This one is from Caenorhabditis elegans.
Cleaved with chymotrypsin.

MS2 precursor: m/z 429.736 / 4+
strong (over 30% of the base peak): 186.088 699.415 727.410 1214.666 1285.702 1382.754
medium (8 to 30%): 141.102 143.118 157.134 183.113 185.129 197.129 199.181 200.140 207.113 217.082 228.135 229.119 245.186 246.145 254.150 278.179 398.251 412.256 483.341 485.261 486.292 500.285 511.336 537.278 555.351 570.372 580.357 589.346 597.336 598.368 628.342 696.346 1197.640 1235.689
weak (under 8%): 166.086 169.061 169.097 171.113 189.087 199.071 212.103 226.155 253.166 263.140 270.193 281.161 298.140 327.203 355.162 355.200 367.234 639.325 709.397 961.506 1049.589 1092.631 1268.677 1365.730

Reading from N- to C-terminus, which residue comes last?
Phenylalanine, written F.

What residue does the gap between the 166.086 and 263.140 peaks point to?
The spacing comes out at 97.054. That corresponds to proline (P), residue mass 97.053.

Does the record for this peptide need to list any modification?
No reportable modification.

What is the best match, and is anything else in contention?
VAYPAPRDEKVRAPF [99%]

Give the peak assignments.
166.086: y1+ | 263.140: y2+ | 589.346: y5+ | 961.506: y8+ | 1214.666: y10+ | 1285.702: y11+ | 171.113: b2+ | 1382.754: b12+ | 1197.640: y10-NH3+ | 1268.677: y11-NH3+ | 1365.730: b12-NH3+ | 143.118: a2+ | 537.278: internal PAPRD

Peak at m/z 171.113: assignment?
The signal at m/z 171.113 corresponds to b2+, namely the first 2 residues (VA), charge 1+.

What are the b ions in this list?
b2 and b12.

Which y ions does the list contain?
y1, y2, y5, y8, y10 and y11.

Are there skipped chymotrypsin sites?
It has none.